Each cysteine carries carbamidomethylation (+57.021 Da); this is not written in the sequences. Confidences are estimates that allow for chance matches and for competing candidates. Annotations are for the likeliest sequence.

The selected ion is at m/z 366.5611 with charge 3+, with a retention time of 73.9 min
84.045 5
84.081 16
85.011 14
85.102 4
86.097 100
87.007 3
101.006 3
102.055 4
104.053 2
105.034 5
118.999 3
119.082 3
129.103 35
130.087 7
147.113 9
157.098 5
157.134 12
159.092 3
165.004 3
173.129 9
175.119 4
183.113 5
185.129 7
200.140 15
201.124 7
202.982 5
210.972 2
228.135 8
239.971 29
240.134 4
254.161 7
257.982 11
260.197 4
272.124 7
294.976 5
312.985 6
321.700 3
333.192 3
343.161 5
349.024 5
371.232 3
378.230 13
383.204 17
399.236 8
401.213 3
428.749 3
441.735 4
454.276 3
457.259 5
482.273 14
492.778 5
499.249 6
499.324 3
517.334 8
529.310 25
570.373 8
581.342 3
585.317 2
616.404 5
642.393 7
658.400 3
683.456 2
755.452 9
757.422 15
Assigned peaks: 147.113: y(1) | 260.197: y(2) | 517.334: y(4) | 616.404: y(5) | 254.161: b(2) | 383.204: b(3) | 482.273: b(4) | 581.342: b(5) | 129.103: y(1)-H2O | 130.087: y(1)-NH3 | 499.324: y(4)-H2O | 454.276: a(4) | 371.232: internal EKI | 84.045: imm. E-H2O | 84.081: imm. K-NH3 | 86.097: imm. L/I | 102.055: imm. E
Peptide: RPEVVEKIK (99%)
PTMs: none | Calculated mass: 1096.6604 Da | Matched intensity: 43% | Backbone bonds with an ion: 6 of 8 | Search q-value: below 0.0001 | Order not shown by the fragments: R1-P2, E6-K7

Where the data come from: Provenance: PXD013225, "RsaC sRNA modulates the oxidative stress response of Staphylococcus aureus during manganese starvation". Sampled organism(s): Staphylococcus aureus. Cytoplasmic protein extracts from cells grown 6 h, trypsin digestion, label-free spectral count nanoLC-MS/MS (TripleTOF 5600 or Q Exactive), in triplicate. Recorded for this sample: material: cytoplasmic proteins; method: label-free nanoLC-MS/MS. The digesting enzyme was trypsin.